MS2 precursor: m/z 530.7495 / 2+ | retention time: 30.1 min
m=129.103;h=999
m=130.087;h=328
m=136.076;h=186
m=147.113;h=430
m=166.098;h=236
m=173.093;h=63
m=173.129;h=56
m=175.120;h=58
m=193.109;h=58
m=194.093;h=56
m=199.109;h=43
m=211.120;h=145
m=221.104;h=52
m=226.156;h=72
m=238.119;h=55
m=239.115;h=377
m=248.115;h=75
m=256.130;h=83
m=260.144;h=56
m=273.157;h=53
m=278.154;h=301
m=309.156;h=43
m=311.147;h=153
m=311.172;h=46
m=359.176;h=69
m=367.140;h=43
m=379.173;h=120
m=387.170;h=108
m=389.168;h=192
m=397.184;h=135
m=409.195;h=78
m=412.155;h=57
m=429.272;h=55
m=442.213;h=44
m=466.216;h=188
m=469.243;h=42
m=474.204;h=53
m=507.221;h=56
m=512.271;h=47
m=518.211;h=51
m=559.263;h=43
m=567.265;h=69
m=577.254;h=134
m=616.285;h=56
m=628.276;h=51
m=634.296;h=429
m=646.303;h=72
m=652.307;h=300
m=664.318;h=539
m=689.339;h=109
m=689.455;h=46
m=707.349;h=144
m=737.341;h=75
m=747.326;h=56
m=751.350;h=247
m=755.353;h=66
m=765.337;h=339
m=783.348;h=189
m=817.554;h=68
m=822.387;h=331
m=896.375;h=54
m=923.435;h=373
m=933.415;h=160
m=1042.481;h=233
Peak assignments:
129.10 → y1-18
130.09 → y1-17
147.11 → y1
173.09 → internal TA
199.11 → internal PT
211.12 → a2
221.10 → b2-18
238.12 → internal ASP-18
239.12 → b2
256.13 → internal ASP
260.14 → y2-18
278.15 → y2
379.17 → b4-18
387.17 → internal PTGM
397.18 → b4
409.20 → y3
466.22 → y4
518.21 → internal PTGMM
567.27 → y5
634.30 → b7-18
646.30 → y6-18
652.31 → b7
664.32 → y6
751.35 → y7
755.35 → a8
765.34 → b8-18
783.35 → b8
822.39 → y8
896.38 → b9-18
923.44 → y9
Best match: HTASPTGMMK
Posterior probability: 0.99
Other candidates: nothing close
Formula: C43H73N13O14S2
Calculated monoisotopic mass: 1059.4841 Da
Intensity explained: 69%
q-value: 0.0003
Taxon: Homo sapiens
Measured neutral mass: 1059.484 Da
Order not shown by the fragments: none

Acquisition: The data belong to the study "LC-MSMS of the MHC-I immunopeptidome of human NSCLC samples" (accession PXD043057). Material from Homo sapiens was analysed. Sample details: material: lung tumor tissue; clinical group: non-small cell lung carcinoma; extract: MHC class I immunoprecipitation (W6/32), eluted peptides. The peptides went into the measurement without being digested by a protease. Tandem mass spectra were obtained on orbitrap.